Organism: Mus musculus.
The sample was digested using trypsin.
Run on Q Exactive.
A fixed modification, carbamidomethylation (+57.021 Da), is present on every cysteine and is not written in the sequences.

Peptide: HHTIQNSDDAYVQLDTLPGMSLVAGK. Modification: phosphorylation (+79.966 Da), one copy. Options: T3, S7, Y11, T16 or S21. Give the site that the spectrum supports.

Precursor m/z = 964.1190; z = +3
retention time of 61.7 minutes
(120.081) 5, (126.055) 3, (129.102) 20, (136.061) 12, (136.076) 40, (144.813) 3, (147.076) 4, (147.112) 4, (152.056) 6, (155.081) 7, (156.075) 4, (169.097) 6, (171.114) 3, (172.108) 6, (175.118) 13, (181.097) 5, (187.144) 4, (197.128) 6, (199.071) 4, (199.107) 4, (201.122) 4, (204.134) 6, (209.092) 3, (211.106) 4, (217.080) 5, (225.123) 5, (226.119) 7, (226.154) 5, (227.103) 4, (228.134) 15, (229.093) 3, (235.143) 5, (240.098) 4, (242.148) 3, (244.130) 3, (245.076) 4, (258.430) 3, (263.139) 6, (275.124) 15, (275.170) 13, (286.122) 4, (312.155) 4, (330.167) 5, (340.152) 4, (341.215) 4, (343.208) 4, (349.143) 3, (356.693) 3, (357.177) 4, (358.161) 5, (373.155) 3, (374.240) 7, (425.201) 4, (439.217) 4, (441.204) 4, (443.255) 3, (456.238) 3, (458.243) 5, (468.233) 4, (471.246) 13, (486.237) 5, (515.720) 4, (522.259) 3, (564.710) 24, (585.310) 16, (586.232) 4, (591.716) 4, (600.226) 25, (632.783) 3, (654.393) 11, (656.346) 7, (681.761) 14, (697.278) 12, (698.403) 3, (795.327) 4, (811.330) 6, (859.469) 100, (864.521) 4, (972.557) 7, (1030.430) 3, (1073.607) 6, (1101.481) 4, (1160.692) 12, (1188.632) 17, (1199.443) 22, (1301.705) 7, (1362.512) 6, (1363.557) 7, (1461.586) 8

Answer: T3 (HHT[Phospho]IQNSDDAYVQLDTLPGMSLVAGK). Fits T3, not S7: b5 2+ at 349.143, b5 at 697.278 and b6 at 811.330. Agreement with b9 2+ at 564.710, b10 2+ at 600.226 and b10 at 1199.443 is found for T3 but not for Y11. Localization to T3 is in line with b9 2+ at 564.710, b10 2+ at 600.226 and b10 at 1199.443; localization to T16 is not.

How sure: confident
Annotated peaks:
129.102 → y1-H2O
136.076 → imm. Y
147.112 → y1
155.081 → int(PG)
171.114 → int(VA)
199.071 → int(DT-H2O)
201.122 → int(SL)
204.134 → y2
217.080 → int(DT)
228.134 → int(VQ)
235.143 → int(YV-CO)
242.148 → int(IQ)
263.139 → int(YV)
275.124 → b2
275.170 → y3
286.122 → int(PGM)
312.155 → int(LDT-H2O)
330.167 → int(LDT)
341.215 → int(VQL)
349.143 → b5 2+
357.177 → b6-H3PO4 2+
358.161 → b3-H3PO4
373.155 → int(PGMS)
374.240 → y4
471.246 → b4-H3PO4
486.237 → int(PGMSL)
515.720 → b9-H3PO4 2+
564.710 → b9 2+
585.310 → int(PGMSLV)
591.716 → b10-NH3 2+
600.226 → b10 2+
632.783 → b11-H3PO4 2+
681.761 → b11 2+
697.278 → b5
795.327 → b13 2+
811.330 → b6
859.469 → y9
972.557 → y10
1030.430 → b9-H3PO4
1073.607 → y11
1101.481 → b10-H3PO4
1188.632 → y12
1199.443 → b10
1301.705 → y13
1362.512 → b11
1461.586 → b12